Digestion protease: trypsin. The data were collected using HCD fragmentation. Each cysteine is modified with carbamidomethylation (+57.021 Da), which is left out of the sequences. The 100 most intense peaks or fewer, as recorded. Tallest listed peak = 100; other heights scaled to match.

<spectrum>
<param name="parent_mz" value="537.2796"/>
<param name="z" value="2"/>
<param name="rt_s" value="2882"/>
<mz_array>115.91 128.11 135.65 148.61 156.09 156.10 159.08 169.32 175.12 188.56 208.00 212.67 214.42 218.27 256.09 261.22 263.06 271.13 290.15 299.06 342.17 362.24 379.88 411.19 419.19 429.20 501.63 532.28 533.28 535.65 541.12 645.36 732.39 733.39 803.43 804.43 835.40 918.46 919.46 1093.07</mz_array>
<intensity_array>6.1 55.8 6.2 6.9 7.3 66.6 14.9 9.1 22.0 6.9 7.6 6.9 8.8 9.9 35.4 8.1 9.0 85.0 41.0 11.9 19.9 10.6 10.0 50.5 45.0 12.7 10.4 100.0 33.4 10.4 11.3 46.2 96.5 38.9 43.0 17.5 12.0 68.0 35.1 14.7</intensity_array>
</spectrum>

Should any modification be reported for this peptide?
Modified: yes (acetylation on the N-terminus).

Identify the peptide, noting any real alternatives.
{"(ac)-LDASILEDR": "99%"}

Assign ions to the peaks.
a1 128.11
b1 156.10
int. AS 159.08
y1 175.12
b2 271.13
y2 290.15
b3 342.17
b4-H2O 411.19
y3 419.19
b4 429.20
y4 532.28
y4 isotope 533.28
y5 645.36
y6 732.39
y6 isotope 733.39
y7 803.43
y7 isotope 804.43
y8 918.46
y8 isotope 919.46